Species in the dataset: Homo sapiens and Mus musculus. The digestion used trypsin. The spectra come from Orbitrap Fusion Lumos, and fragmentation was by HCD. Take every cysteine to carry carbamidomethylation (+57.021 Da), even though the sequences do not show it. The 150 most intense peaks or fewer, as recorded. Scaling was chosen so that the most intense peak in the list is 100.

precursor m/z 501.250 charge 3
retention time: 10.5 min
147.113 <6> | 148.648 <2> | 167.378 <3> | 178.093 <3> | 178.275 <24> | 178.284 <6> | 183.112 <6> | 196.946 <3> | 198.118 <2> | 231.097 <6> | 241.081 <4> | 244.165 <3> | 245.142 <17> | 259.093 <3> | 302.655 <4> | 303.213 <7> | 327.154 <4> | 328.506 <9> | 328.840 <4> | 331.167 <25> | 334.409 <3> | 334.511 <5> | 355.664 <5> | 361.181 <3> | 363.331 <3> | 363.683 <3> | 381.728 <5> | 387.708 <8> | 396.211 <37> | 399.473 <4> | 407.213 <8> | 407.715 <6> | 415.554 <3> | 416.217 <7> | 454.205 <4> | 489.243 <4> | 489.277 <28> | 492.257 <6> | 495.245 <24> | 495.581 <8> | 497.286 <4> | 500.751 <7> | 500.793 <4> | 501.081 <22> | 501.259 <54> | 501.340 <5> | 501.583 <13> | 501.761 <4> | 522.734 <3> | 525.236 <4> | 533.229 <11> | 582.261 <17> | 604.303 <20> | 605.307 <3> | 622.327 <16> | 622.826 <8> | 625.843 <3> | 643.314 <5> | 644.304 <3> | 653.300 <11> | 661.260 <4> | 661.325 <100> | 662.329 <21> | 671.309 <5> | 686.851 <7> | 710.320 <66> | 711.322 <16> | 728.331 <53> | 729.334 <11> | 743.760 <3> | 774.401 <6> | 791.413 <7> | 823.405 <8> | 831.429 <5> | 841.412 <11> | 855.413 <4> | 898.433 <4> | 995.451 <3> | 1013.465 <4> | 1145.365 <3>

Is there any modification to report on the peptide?
No reportable modification.

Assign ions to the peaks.
- y1 +K, 147.113
- y2 +R, 303.213
- y4 +GE, 489.277
- y4^2+, 245.142
- y5 +D, 604.303
- y5^2+, 302.655
- y6 +G, 661.325
- y6^2+, 331.167
- y7 +L, 774.401
- y7^2+, 387.708
- y8 +G, 831.429
- y8^2+, 416.217
- y12^3+, 396.211
- y13^2+ +G, 622.327
- y14^2+ +E, 686.851
- b2 +EE, 259.093
- b7, 671.309
- b8 +G, 728.331
- b9 +L, 841.412
- b10 +G, 898.433
- b11 +D, 1013.465
- y6-18, 643.314
- y6-17, 644.304
- y8-18^2+, 407.213
- b2-18, 241.081
- b4-18, 454.205
- b5-18, 525.236
- b6-18, 582.261
- b7-18, 653.300
- b7-18^2+, 327.154
- b8-18, 710.320
- b8-18^2+, 355.664
- b9-18, 823.405
- b11-18, 995.451
- a2, 231.097
- precursor-18^3+, 495.245
- y8-18^2+ isotope, 407.715
- precursor-18^3+ isotope, 495.581
- y5 isotope, 605.307
- y13^2+ isotope, 622.826
- y6 isotope, 662.329
- b8-18 isotope, 711.322
- b8 isotope, 729.334

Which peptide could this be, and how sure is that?
EEGRAGAGLGDGERK - 99%